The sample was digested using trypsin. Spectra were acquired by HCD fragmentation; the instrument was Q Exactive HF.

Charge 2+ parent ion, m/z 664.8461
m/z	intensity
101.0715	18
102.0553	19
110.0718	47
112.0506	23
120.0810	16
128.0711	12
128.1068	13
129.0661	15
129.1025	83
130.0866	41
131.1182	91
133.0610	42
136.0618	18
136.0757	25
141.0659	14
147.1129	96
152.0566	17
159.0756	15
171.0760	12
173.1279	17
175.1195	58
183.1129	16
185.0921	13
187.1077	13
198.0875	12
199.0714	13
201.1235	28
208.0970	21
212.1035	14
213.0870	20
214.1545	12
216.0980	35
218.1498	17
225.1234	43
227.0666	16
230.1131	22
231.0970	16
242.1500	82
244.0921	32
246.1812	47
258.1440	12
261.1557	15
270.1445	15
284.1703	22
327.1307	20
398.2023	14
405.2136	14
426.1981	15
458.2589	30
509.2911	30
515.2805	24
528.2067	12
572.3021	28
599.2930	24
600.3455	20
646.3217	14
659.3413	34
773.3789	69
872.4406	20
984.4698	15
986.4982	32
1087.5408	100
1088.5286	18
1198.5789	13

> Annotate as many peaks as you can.
101.0715 Q immonium, 129.1025 y1-H2O, 130.0866 y1-NH3, 147.1129 y1, 212.1035 int. GGP, 214.1545 a2, 225.1234 b2-NH3, 242.1500 b2, 246.1812 y2, 327.1307 int. GGPD, 458.2589 y4, 515.2805 y5, 572.3021 y6, 599.2930 y12-H2O 2+, 659.3413 y7, 773.3789 y8, 872.4406 y9, 986.4982 y10, 1087.5408 y11, 1198.5789 y12-NH3

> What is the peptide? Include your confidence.
IQTNVNSGGPDVK (firm, 99%)

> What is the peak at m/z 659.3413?
The annotation at m/z 659.3413 is y7, which stands for the last 7 residues (SGGPDVK), charge 1+.

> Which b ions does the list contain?
b2.